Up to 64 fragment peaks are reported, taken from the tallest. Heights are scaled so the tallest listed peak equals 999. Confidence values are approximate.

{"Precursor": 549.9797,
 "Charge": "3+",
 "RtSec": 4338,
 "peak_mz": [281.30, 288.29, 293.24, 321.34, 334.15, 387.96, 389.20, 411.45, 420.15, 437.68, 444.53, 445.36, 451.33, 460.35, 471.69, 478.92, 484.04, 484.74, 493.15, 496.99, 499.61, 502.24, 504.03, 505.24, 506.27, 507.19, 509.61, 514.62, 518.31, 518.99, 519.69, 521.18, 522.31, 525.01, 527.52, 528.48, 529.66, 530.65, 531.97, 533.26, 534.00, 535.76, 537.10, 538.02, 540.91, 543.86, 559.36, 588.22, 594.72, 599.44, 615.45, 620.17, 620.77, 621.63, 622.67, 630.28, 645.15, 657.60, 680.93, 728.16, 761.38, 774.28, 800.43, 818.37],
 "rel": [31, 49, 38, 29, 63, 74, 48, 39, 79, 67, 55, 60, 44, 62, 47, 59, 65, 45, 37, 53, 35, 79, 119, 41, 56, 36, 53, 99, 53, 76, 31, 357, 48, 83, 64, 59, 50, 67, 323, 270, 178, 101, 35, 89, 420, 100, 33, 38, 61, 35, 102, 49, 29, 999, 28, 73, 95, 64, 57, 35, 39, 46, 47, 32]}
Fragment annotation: 420.15 b1; 460.35 y4; 533.26 b2; 588.22 y6; 621.63 b10-H2O(2+); 645.15 y7; 761.38 b4; 774.28 y8
Candidate: [+304.2071]-DLEVLEGGAATLR
P(correct): 90%
Modified residues: a TMTpro tag on the N-terminus
Theoretical neutral mass: 1646.9164 Da
Mass error: +0.5 ppm
Cleavages seen: 7 of 12
Observed mass: 1646.917 Da
Stretches of unproven order: E3-V4, G8-A9, A10-R13

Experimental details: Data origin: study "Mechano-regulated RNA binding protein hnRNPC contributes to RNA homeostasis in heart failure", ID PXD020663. The sample analysed here came from Homo sapiens. Digest: trypsin. The peptide ions were fragmented by CID; the mass spectrometer was Orbitrap Fusion Lumos. Expect fragment mass errors of up to 0.5 m/z.